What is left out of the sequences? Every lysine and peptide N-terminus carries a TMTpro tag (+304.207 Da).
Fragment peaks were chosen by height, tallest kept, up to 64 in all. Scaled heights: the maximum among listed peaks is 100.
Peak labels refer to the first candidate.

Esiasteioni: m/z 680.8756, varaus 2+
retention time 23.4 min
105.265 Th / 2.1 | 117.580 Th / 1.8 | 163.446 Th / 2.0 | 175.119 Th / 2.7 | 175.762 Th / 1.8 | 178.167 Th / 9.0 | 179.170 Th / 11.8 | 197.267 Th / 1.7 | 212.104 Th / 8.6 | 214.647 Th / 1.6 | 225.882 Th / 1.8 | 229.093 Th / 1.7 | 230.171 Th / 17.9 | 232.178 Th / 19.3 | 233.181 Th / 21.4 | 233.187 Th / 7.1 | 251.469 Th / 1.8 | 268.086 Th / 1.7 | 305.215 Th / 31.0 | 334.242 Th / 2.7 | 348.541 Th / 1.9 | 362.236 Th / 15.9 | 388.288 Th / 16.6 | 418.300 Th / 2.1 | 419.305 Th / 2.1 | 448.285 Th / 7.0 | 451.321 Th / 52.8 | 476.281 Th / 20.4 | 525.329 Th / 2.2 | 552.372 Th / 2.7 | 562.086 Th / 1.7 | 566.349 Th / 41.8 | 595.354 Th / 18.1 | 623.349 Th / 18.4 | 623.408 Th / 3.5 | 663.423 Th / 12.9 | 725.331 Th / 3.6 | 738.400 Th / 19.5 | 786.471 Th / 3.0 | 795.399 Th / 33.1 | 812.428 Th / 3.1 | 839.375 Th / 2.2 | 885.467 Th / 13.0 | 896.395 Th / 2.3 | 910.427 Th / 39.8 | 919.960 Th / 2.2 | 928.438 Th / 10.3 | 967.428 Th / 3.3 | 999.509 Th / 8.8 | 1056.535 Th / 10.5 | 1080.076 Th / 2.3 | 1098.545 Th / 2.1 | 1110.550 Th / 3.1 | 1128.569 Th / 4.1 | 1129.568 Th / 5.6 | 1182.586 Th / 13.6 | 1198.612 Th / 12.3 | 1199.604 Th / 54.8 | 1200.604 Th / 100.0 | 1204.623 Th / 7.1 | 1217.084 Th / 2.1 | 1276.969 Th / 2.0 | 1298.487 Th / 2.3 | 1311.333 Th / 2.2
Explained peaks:
- 305.22: tag ion
- 334.24: a1
- 362.24: b1
- 448.29: a2
- 451.32: y1
- 476.28: b2
- 566.35: y2
- 595.35: a3
- 623.35: b3
- 738.40: y4
- 795.40: b5
- 885.47: y5
- 910.43: b6
- 999.51: y6
Interpretation: GNFGDDK (prob. 0.99)
PTMs: only the fixed ones
Chemical formula: C47[13C]14H95N11[15N]4O19
Calculated mass: 1359.7280 Da
Mass error: +6.4 ppm
Share of listed intensity explained: 44%
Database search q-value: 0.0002
Organism: Mus musculus
Measured neutral mass: 1359.737 Da
Order not fixed by the main ion series: G4-D5

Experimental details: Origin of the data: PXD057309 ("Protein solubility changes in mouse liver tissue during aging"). The sample is from Mus musculus. Recorded for this sample: run type: fraction series; material: liver; fraction: 31. Digestion: trypsin. Tandem mass spectra were obtained on Orbitrap Exploris 480 by means of HCD fragmentation.